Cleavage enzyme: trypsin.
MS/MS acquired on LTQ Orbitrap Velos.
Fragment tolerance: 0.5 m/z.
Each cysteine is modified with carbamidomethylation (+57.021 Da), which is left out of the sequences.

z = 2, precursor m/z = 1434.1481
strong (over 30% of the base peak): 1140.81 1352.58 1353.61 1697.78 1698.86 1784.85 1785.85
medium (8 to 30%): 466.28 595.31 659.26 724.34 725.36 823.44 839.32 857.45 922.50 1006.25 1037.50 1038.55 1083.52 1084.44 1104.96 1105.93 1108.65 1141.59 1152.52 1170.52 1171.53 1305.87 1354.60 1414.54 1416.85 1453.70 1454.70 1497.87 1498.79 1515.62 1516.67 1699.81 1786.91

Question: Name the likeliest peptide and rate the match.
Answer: AWQSDAPTPESPFTPFADVVEEYQR
Confidence in the match: 0.99
Other contenders: -

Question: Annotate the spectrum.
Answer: y(3) (466.28), y(4) (595.31), b(6) (659.26), y(5) (724.34), y(5) isotope (725.36), y(6) (823.44), b(8)-H2O (839.32), b(8) (857.45), y(7) (922.50), y(17)++ (1006.25), y(8) (1037.50), y(8) isotope (1038.55), b(10) (1083.52), b(10) isotope (1084.44), y(19)++ (1104.96), y(9) (1108.65), y(20)++ (1140.81), b(11)-H2O (1152.52), b(11) (1170.52), b(11) isotope (1171.53), y(23)++ (1305.87), y(11) (1352.58), y(11) isotope (1353.61), b(13) (1414.54), y(12) (1453.70), y(12) isotope (1454.70), b(14) (1515.62), b(14) isotope (1516.67), y(14) (1697.78), y(14) isotope (1698.86), y(15) (1784.85), y(15) isotope (1785.85)